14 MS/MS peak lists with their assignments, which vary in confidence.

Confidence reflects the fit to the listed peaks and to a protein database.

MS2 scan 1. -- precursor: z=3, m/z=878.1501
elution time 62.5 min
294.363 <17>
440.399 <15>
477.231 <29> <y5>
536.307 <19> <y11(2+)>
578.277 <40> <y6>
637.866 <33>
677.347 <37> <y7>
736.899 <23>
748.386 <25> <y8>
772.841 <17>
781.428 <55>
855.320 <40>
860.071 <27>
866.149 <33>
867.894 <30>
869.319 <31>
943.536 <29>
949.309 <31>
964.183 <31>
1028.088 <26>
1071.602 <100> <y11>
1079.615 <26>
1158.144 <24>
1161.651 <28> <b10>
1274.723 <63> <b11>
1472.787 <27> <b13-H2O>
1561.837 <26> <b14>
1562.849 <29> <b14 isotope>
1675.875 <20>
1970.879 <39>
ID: ILTEVELSYLISEAPIIAVTGTN[+0.9840]GK - 0.75
Neutral mass: 2631.428 Da

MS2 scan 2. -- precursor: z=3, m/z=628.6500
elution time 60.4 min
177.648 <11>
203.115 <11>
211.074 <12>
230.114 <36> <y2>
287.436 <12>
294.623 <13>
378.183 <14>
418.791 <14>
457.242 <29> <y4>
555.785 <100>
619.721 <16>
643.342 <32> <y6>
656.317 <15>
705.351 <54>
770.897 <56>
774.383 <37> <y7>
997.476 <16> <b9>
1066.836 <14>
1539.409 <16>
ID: C[+57.0215]PDVVQALNLMSVINPN - 0.90
PTMs: carbamidomethylation on C1
Chemical formula: C80H134N22O26S2
Mass error: +0.0 ppm
Neutral mass: 1882.928 Da

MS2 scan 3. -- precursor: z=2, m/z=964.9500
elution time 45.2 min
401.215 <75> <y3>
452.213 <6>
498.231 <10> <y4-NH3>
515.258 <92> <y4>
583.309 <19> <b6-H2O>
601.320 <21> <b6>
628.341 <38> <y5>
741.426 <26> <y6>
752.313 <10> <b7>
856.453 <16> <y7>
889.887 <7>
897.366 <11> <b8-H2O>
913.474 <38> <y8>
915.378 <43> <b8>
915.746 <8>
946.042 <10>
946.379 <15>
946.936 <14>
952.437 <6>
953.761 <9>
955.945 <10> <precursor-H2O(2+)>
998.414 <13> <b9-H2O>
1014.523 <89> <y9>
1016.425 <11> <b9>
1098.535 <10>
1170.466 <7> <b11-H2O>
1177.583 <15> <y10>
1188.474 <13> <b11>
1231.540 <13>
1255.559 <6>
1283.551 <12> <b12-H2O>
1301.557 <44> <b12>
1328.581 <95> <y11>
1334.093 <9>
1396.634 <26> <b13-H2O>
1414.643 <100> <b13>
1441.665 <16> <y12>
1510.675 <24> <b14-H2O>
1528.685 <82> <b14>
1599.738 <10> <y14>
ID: ISEGTIC[+47.9847]YTGDILNPER - 0.90
PTMs: trioxidation on C7
Chemical formula: C80H129N21O32S
Mass error: +1.1 ppm
Neutral mass: 1927.885 Da

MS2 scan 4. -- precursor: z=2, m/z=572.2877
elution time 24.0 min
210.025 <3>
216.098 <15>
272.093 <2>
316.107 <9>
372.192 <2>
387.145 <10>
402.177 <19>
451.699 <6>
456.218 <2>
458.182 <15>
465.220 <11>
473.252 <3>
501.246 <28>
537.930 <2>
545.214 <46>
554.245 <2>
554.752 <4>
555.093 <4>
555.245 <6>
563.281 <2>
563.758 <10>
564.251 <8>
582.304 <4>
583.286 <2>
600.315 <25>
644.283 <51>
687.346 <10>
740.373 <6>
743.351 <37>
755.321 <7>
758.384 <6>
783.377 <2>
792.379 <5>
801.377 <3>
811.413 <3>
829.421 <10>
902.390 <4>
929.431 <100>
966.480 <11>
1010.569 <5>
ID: no peptide assigned
Neutral mass: 1142.561 Da

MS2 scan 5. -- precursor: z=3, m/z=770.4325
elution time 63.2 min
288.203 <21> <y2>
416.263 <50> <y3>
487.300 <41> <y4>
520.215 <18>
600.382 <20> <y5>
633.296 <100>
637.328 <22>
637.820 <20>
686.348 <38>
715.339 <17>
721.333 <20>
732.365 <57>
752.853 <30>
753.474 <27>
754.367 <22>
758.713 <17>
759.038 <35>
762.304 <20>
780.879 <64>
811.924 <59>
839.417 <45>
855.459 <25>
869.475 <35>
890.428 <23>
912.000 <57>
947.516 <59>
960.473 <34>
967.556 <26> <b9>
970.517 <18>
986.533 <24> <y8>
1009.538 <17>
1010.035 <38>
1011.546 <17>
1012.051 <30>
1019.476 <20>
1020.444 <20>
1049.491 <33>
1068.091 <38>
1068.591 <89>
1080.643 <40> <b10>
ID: VQLSQIQGLIGSVEEQLAQLR - 0.90
PTMs: none
Chemical formula: C100H173N29O33
Mass error: +0.3 ppm
Neutral mass: 2308.276 Da

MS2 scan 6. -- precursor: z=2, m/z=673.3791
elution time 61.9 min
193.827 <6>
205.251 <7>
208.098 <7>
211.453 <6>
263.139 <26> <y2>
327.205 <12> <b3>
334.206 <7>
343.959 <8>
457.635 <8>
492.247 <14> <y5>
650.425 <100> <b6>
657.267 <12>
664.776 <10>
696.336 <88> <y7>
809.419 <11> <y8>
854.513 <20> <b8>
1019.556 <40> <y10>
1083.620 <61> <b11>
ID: LNVPLIGFTGAPF - 0.90
PTMs: none
Chemical formula: C66H100N14O16
Mass error: -0.4 ppm
Neutral mass: 1344.744 Da

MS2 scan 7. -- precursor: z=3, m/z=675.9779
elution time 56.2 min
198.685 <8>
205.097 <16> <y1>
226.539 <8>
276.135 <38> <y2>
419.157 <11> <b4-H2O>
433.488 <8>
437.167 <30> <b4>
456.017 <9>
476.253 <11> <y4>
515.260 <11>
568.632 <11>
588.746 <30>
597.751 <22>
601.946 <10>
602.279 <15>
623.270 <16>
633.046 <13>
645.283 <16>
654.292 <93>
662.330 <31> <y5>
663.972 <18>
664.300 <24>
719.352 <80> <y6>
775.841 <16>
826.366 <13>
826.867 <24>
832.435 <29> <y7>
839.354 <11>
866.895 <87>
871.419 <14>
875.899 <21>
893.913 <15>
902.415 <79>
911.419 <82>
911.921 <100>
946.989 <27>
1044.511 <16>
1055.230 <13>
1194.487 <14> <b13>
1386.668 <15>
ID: YDSAPATDGSGTALGWTVAW - 0.90
PTMs: none
Chemical formula: C91H128N22O31
Mass error: +0.1 ppm
Neutral mass: 2024.912 Da

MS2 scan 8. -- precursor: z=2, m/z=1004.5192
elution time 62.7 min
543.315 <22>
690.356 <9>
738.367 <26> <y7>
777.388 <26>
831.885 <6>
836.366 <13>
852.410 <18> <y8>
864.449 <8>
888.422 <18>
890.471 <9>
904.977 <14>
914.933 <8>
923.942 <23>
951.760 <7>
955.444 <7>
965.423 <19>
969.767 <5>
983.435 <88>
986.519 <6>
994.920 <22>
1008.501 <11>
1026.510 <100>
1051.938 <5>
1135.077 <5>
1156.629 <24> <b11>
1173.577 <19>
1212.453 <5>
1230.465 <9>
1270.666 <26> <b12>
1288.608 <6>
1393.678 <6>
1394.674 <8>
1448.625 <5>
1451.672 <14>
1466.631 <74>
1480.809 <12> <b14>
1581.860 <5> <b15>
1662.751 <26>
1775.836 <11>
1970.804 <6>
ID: IAVGLTLDEMLNPITGTSY - 0.60
Neutral mass: 2007.024 Da

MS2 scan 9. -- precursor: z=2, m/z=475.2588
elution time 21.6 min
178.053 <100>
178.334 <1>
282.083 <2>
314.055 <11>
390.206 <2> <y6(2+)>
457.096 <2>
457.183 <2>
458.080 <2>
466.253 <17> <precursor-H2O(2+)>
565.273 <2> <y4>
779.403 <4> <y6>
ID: VATINEFR - 0.65
Neutral mass: 948.503 Da

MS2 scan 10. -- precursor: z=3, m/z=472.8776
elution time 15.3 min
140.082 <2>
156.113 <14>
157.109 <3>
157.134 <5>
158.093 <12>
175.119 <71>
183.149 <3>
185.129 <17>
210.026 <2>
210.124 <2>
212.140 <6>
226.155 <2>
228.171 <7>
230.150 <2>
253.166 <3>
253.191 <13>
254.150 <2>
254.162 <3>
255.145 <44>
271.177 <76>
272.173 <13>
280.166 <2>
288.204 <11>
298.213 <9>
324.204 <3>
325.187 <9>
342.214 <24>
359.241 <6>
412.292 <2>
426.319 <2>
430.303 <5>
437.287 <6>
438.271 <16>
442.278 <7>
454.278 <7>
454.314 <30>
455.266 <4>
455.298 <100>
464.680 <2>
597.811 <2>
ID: YHNVPGAEEYTH - 0.45
Neutral mass: 1415.611 Da

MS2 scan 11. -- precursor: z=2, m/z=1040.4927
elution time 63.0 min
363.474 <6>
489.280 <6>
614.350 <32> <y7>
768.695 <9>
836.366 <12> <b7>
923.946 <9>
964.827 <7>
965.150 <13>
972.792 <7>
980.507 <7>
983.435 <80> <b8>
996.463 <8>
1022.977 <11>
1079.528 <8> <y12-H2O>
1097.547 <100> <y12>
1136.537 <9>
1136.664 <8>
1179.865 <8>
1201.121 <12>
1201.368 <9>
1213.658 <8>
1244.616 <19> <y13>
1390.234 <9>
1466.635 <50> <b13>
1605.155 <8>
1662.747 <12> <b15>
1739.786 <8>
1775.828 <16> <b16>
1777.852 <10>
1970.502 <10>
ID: DLLSEYDFPGDDVPVIAGSA - 0.90
PTMs: none
Chemical formula: C93H138N20O34
Mass error: +1.2 ppm
Neutral mass: 2078.971 Da

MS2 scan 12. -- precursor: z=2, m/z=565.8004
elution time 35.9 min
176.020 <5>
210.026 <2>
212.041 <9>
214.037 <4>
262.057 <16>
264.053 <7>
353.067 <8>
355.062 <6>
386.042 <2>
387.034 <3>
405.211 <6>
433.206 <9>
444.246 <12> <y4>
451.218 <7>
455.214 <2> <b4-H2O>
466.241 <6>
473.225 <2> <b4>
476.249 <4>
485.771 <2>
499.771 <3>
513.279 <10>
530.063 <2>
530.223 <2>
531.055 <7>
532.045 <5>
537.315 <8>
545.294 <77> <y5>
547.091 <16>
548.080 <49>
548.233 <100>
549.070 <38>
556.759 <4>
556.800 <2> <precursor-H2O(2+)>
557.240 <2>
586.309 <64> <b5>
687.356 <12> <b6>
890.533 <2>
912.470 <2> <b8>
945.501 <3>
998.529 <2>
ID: ETEIITPQIS - 0.80
Neutral mass: 1129.586 Da

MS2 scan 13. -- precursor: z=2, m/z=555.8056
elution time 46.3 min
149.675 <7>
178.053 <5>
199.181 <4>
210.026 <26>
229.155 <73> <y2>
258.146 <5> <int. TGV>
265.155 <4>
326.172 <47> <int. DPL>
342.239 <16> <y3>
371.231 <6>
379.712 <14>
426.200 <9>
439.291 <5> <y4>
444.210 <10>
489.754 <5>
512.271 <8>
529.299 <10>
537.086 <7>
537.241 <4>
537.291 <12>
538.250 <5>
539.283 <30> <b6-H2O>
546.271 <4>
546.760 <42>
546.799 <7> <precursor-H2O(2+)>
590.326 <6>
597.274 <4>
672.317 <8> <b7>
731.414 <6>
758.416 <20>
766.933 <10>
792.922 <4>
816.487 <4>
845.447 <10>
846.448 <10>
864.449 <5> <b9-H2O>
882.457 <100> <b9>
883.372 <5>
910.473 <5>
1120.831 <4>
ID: IADTGVDPLPL - 0.70
Neutral mass: 1109.597 Da

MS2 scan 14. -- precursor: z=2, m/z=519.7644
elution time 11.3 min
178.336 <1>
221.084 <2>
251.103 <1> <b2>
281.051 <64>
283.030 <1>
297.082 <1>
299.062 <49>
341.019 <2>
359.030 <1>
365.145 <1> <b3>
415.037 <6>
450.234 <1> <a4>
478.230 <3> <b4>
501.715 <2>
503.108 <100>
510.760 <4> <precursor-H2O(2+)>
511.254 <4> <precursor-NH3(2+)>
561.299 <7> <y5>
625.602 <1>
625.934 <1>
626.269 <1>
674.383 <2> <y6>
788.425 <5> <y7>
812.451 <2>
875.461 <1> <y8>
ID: YSNLSQQAK - 0.85
PTMs: none
Chemical formula: C44H71N13O16
Mass error: +0.1 ppm
Neutral mass: 1037.514 Da

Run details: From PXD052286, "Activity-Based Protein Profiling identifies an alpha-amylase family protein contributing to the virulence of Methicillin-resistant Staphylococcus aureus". The material is from Staphylococcus aureus. The sample: strain: USA300 JE2; material: cells; medium: tryptic soy agar with 100 mM MgCl2; time: 24 h growth; extract: streptavidin enrichment of probe-labelled proteins. The enzyme used for digestion was trypsin. Acquisition details: instrument LTQ Orbitrap, fragmentation CID.